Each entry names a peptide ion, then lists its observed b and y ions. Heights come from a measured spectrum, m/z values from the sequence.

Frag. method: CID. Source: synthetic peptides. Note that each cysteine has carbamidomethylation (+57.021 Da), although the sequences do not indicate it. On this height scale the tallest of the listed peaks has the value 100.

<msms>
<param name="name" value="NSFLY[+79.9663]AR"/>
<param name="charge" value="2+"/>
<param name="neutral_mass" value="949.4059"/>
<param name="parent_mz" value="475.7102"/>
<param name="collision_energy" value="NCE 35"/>
<mz>602.270 749.338 489.186 349.151 202.082 375.173 462.235 418.689 246.156 705.264 175.119 301.639 836.370 776.302</mz>
<RelativeIntensity>100 78 63 56 27 26 20 15 9 5 2 2 2 1</RelativeIntensity>
<ann>"y(4)+" "y(5)+" "y(3)+" "b(3)+" "b(2)+" "y(5)++" "b(4)+" "y(6)++" "y(2)+" "b(5)+" "y(1)+" "y(4)++" "y(6)+" "b(6)+"</ann>
</msms>

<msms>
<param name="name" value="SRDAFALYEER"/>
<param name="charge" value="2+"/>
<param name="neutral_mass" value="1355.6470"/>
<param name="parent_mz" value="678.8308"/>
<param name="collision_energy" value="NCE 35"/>
<mz>1053.500 1182.543 998.494 304.162 1113.521 780.389 761.394 924.457 927.457 359.167 596.267 709.352 648.310 244.140 577.273 433.204 635.315 430.204 355.179 381.201 557.264</mz>
<RelativeIntensity>100 63 58 49 46 32 31 28 27 26 24 24 21 11 8 7 7 4 2 2 2</RelativeIntensity>
<ann>"b(9)+" "b(10)+" "y(8)+" "y(2)+" "y(9)+" "y(6)+" "b(7)+" "b(8)+" "y(7)+" "b(3)+" "y(4)+" "y(5)+" "b(6)+" "b(2)+" "b(5)+" "y(3)+" "y(10)++" "b(4)+" "y(5)++" "b(7)++" "y(9)++"</ann>
</msms>

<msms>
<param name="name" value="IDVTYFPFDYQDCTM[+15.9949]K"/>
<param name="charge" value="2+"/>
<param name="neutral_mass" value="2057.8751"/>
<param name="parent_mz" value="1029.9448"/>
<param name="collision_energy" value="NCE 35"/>
<mz>1320.524 1467.592 739.366 734.300 592.298 961.375 866.355 1076.402 1630.655 660.765 915.889 798.312 670.253 815.831 1098.514 1223.471 429.234 555.227 983.487 1261.578 1504.663 1731.703</mz>
<RelativeIntensity>100 46 17 10 8 8 7 6 6 5 5 4 3 3 3 3 2 2 2 2 1 1</RelativeIntensity>
<ann>"y(10)+" "y(11)+" "b(6)+" "y(11)++" "b(5)+" "y(7)+" "y(13)++" "y(8)+" "y(12)+" "y(10)++" "y(14)++" "y(6)+" "y(5)+" "y(12)++" "b(9)+" "y(9)+" "b(4)+" "y(4)+" "b(8)+" "b(10)+" "b(12)+" "y(13)+"</ann>
</msms>

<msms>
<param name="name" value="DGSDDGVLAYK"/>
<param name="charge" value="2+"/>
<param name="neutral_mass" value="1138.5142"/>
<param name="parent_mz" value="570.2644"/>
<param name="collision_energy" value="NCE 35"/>
<mz>494.297 310.176 381.213 650.387 880.441 830.353 765.414 759.316 484.240 646.231 993.416 490.142 967.473 375.115 260.088 512.751 547.163 593.366 173.056 383.211 440.724</mz>
<RelativeIntensity>100 83 78 70 67 66 58 41 34 34 34 28 23 22 17 17 17 17 8 3 3</RelativeIntensity>
<ann>"y(4)+" "y(2)+" "y(3)+" "y(6)+" "y(8)+" "b(9)+" "y(7)+" "b(8)+" "y(9)++" "b(7)+" "b(10)+" "b(5)+" "y(9)+" "b(4)+" "b(3)+" "y(10)++" "b(6)+" "y(5)+" "b(2)+" "y(7)++" "y(8)++"</ann>
</msms>

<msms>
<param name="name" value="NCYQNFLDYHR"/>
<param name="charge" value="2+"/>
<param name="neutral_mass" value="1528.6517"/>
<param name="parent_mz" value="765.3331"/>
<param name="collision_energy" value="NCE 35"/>
<mz>964.464 590.268 475.241 703.352 1255.585 1092.522 850.421 708.312 628.296 438.144 275.081 827.314 1055.425 1355.547 312.178 680.246 566.203 940.398 1218.488 678.277 546.765</mz>
<RelativeIntensity>100 94 81 81 68 65 56 53 43 31 27 27 25 24 23 16 14 14 7 2 1</RelativeIntensity>
<ann>"y(7)+" "y(4)+" "y(3)+" "y(5)+" "y(9)+" "y(8)+" "y(6)+" "y(10)++" "y(9)++" "b(3)+" "b(2)+" "b(6)+" "b(8)+" "b(10)+" "y(2)+" "b(5)+" "b(4)+" "b(7)+" "b(9)+" "b(10)++" "y(8)++"</ann>
</msms>

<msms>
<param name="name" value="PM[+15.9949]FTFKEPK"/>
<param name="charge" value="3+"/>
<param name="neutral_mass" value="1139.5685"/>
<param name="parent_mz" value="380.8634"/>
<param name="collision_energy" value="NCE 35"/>
<mz>449.212 244.166 375.213 245.095 640.280 497.739 522.265 493.212 501.303 147.113 768.375 251.155 324.689 373.208 392.164</mz>
<RelativeIntensity>100 71 19 15 10 7 7 6 6 5 3 2 2 2 2</RelativeIntensity>
<ann>"b(7)++" "y(2)+" "y(6)++" "b(2)+" "b(5)+" "b(8)++" "y(8)++" "b(4)+" "y(4)+" "y(1)+" "b(6)+" "y(4)++" "y(5)++" "y(3)+" "b(3)+"</ann>
</msms>

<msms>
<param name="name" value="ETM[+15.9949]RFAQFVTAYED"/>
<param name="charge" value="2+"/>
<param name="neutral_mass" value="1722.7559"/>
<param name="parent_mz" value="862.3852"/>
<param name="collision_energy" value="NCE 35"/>
<mz>731.345 844.372 1126.535 795.867 598.235 697.304 1298.620 426.151 797.864 1227.583 880.398 752.340 1027.467 514.237 681.302 614.295 649.814 747.340 1461.683 497.188 673.822 972.431 1043.468 263.087 440.703 534.234 563.771 378.133</mz>
<RelativeIntensity>100 81 72 54 49 35 34 32 21 21 20 17 17 16 16 14 13 11 11 9 7 6 6 5 4 4 2 1</RelativeIntensity>
<ann>"b(12)++" "y(7)+" "b(9)+" "b(13)++" "y(5)+" "y(6)+" "b(11)+" "y(3)+" "y(13)++" "b(10)+" "b(7)+" "b(6)+" "b(8)+" "b(8)++" "b(5)+" "b(10)++" "b(11)++" "y(12)++" "b(12)+" "y(4)+" "y(11)++" "y(8)+" "y(9)+" "y(2)+" "b(7)++" "b(4)+" "b(9)++" "b(3)+"</ann>
</msms>

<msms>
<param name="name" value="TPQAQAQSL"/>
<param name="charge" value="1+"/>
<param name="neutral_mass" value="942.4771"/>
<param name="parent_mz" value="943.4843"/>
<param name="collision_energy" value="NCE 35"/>
<mz>725.358 597.299 526.262 812.390 745.384 398.203 617.325 546.288 842.437 418.230 327.166 347.193</mz>
<RelativeIntensity>100 64 52 52 20 16 16 14 9 3 2 2</RelativeIntensity>
<ann>"b(7)+" "b(6)+" "b(5)+" "b(8)+" "y(7)+" "b(4)+" "y(6)+" "y(5)+" "y(8)+" "y(4)+" "b(3)+" "y(3)+"</ann>
</msms>

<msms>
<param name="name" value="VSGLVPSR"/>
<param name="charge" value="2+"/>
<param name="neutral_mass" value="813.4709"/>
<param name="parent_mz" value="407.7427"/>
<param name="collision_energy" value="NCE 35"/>
<mz>359.204 628.378 458.272 456.282 357.213 187.108 715.410 358.208 571.356 244.129 314.692 175.119 229.640 553.334</mz>
<RelativeIntensity>100 86 78 57 43 28 19 17 7 6 3 2 2 2</RelativeIntensity>
<ann>"y(3)+" "y(6)+" "y(4)+" "b(5)+" "b(4)+" "b(2)+" "y(7)+" "y(7)++" "y(5)+" "b(3)+" "y(6)++" "y(1)+" "y(4)++" "b(6)+"</ann>
</msms>